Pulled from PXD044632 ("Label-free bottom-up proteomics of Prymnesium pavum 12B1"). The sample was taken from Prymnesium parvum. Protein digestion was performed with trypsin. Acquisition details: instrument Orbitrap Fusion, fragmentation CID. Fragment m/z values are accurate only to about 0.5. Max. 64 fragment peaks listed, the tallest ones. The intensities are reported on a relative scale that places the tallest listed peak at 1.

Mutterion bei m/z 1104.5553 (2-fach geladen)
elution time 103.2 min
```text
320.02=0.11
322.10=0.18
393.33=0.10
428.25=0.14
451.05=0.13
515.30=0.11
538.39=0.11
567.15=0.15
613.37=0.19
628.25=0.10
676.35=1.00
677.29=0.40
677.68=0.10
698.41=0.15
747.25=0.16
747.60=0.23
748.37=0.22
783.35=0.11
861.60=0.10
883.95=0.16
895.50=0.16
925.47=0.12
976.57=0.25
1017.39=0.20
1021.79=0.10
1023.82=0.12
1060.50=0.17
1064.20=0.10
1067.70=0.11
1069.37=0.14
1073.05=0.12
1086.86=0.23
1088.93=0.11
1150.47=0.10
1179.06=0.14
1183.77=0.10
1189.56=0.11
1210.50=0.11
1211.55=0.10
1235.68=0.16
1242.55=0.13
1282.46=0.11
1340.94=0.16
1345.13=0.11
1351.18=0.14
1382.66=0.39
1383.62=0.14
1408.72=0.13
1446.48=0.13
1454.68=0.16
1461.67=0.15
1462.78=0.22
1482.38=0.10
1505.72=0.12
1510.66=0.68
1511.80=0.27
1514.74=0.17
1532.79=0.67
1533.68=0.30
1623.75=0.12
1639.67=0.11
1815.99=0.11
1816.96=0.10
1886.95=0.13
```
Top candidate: IAVVTTIGAGDSM[Oxidation]TQAPWAFR
Confidence in the match: 0.99
Mods: oxidation on M13; Chemical formula: C98H154N26O30S; Theoretical neutral mass: 2207.1045 Da; Mass error: -3.8 ppm; Explained intensity: 49%; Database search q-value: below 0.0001; Organism: Prymnesium parvum; Order not fixed by the main ion series: I1-T6, G8-A9, G10-D11, S12-M13, T14-Q15, P17-W18, F20-R21
Identified fragments: y2 = 322.10, y3 = 393.33, y5 = 676.35, y5+i = 677.29, b7 = 698.41, y6 = 747.25, y8 = 976.57, y10 = 1210.50, y10+i = 1211.55, y12 = 1382.66, y12+i = 1383.62, b15 = 1461.67, y14 = 1510.66, y14+i = 1511.80, b16-18 = 1514.74, b16 = 1532.79, b16+i = 1533.68, y15 = 1623.75, b18 = 1815.99, b18+i = 1816.96, b19 = 1886.95